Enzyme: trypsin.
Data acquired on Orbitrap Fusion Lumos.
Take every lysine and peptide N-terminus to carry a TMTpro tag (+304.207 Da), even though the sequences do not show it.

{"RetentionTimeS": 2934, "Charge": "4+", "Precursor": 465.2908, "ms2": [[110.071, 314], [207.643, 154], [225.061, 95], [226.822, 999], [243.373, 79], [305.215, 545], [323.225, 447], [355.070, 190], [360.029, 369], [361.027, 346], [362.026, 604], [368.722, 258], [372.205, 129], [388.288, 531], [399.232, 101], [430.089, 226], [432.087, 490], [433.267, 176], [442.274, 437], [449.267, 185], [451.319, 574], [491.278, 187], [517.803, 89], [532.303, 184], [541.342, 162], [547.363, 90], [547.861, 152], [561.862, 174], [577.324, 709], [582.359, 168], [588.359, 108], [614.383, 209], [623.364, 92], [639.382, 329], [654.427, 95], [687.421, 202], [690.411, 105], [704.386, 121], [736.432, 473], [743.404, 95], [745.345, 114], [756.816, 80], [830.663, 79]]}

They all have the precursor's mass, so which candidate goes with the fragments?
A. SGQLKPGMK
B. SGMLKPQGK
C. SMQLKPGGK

SGQLKPGMK, labeled A.

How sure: 0.99
Matched peaks:
577.32 → b3+
451.32 → y1+
305.22 → intact tag
736.43 → y4+
639.38 → y3+
368.72 → y4++
449.27 → b2+
561.86 → b5++
582.36 → y2+
690.41 → b4+